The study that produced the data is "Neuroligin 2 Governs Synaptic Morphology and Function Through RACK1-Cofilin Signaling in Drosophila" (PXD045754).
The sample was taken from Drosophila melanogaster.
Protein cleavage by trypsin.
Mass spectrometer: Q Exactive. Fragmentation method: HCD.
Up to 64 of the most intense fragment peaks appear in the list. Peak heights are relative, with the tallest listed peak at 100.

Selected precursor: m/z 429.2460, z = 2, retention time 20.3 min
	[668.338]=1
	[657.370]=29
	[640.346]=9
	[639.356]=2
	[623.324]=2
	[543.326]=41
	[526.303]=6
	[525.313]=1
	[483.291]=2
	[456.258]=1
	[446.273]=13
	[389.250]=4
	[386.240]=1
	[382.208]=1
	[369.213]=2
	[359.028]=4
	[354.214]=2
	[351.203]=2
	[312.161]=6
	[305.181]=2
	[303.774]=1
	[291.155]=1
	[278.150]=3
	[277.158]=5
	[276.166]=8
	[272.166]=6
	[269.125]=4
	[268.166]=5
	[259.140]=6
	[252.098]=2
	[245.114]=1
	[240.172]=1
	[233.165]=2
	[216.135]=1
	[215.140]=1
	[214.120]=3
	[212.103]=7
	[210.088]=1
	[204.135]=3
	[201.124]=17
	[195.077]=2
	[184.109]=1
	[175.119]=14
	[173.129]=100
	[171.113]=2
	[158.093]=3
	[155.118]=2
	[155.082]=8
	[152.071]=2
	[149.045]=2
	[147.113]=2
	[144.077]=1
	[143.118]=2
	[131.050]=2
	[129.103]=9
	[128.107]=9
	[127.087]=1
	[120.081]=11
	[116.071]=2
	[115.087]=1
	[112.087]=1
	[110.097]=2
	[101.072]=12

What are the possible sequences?
  TVNPGITR, very strong, 99%

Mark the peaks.
175.119: y1
276.166: y2
389.250: y3
446.273: y4
543.326: y5
272.166: y5^2+
657.370: y6
201.124: b2
158.093: y1-17
259.140: y2-17
525.313: y5-18
526.303: y5-17
639.356: y6-18
640.346: y6-17
173.129: a2
127.087: int. PG-28
143.118: int. GI-28
155.082: int. PG
171.113: int. GI
184.109: int. NP-28
212.103: int. NP
214.120: int. VN
215.140: int. IT
268.166: int. PGI
269.125: int. NPG
369.213: int. PGIT
382.208: int. NPGI
112.087: Imm-R-17

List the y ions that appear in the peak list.
y1, y2, y3, y4, y5 and y6.

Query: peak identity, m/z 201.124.
The ion at m/z 201.124 is b2, corresponding to the first 2 residues (TV), charge 1+.